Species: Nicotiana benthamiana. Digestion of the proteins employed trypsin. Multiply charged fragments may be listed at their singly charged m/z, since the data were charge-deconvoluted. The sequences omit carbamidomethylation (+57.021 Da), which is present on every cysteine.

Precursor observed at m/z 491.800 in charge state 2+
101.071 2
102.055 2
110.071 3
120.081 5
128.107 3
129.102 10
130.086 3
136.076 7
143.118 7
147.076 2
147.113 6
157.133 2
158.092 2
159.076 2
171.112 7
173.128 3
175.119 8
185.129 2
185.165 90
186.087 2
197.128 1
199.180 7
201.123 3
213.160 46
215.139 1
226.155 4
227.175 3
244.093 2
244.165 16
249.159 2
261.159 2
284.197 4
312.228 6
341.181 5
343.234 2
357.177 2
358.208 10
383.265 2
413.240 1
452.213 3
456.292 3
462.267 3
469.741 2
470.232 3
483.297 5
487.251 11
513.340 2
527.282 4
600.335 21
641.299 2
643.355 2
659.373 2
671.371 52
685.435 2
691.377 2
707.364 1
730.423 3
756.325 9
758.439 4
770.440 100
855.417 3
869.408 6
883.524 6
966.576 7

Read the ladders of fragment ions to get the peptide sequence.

The precursor at m/z 491.800 with charge 2+ has a neutral mass of 981.585 Da.

Here is the y series, read from the C-terminus and starting from water plus a proton (19.018):
y1 147.113: +128.095 = K
y2 244.165: +97.052 = P
y3 358.208: +114.043 = N
y4 487.251: +129.043 = E
y5 600.335: +113.084 = L/I
y6 671.371: +71.036 = A
y7 770.440: +99.069 = V
y8 883.524: +113.084 = L/I
From the last y ion to the whole peptide (MH+): 99.07 = V

The b-ion series, read from the N-terminus, with a start of 1.007 (one proton):
b2 213.160: +212.153 = possibly L/I + V (order not shown)
b3 312.228: +99.068 = V
b4 383.265: +71.037 = A

The assignment is VIVAIENPK, and calculation gives its mass as 981.586 Da. The ladders do not distinguish L from I.

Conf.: near certain
Interpreted peaks: 102.055: immonium E, 129.102: y1-H2O, 130.086: y1-NH3, 143.118: int. VA-CO, 147.113: y1, 157.133: int. AI-CO, 171.112: int. VA, 185.129: int. AI, 185.165: a2, 213.160: b2, 226.155: y2-H2O, 244.093: int. EN, 244.165: y2, 284.197: int. IVA, 312.228: b3, 341.181: y3-NH3, 357.177: int. IEN, 358.208: y3, 383.265: b4, 413.240: int. VAIE, 487.251: y4, 600.335: y5, 671.371: y6, 770.440: y7, 883.524: y8